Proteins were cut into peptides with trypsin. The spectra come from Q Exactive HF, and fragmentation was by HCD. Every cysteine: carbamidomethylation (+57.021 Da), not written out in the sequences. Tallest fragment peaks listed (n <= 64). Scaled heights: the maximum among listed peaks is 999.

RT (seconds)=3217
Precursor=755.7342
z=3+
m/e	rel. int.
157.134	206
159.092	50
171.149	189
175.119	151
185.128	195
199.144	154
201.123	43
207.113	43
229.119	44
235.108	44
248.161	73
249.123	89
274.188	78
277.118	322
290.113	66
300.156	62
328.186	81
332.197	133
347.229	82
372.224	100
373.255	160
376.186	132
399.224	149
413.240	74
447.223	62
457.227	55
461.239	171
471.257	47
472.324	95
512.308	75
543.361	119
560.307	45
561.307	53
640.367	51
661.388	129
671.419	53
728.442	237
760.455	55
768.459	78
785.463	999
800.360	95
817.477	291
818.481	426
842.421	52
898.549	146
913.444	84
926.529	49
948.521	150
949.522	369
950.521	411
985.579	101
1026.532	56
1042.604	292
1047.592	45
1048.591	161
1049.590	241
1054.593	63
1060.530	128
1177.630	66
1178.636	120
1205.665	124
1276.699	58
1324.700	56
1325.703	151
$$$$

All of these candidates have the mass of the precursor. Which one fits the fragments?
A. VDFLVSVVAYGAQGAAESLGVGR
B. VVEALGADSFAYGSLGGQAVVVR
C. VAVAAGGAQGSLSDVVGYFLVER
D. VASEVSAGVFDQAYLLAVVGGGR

B

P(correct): 99%
Peaks accounted for:
- 171.149: a(2)
- 175.119: y(1)
- 199.144: b(2)
- 274.188: y(2)
- 300.156: int. VEA
- 328.186: b(3)
- 373.255: y(3)
- 399.224: b(4)
- 413.240: int. VEAL
- 472.324: y(4)
- 512.308: b(5)
- 543.361: y(5)
- 640.367: b(7)
- 671.419: y(6)
- 728.442: y(7)
- 785.463: y(8)
- 842.421: b(9)
- 898.549: y(9)
- 985.579: y(10)
- 1042.604: y(11)
- 1060.530: b(11)
- 1205.665: y(12)
- 1276.699: y(13)
Apparently also in the isolation window: AIFEVMGVTNVVTK, 2+, precursor 754.41. Ions: b(2) 185.128, y(2) 248.161, b(3) 332.197, y(3) 347.229, b(4) 461.239, b(5) 560.307, y(6) 661.388, y(7) 760.455, y(8) 817.477, y(9) 948.521, y(10) 1047.592